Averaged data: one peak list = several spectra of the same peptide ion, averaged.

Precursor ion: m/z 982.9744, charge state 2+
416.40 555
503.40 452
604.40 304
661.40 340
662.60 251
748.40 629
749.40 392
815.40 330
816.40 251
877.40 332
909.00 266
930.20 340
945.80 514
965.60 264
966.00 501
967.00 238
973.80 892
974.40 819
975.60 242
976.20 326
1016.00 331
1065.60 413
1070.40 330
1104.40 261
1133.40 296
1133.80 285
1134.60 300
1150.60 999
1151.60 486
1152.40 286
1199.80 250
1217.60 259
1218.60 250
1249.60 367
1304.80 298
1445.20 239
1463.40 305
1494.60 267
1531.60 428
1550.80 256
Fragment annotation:
y4	416.40
y5	503.40
y6	604.40
y7	661.40
y8	748.40
y8 M+1	749.40
b8	815.40
y9	877.40
precursor-H2O^2+	973.80
y11	1150.60
y11 M+1	1151.60
b11-H2O	1199.80
b11	1217.60
b11 M+1	1218.60
y12	1249.60
b12	1304.80
ID: VGSDIMLVC(cam)LESGTSPSGR
Posterior probability: 99%
Formula: C80H137N23O30S2
Theoretical neutral mass: 1963.9343 Da
Explained intensity: 47%
Residues whose order the peaks leave open: V1-L7, C9-L10, P16-R19

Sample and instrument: Organism: Danio rerio. Fragmentation = CID. Fragment m/z values are accurate only to about 0.5.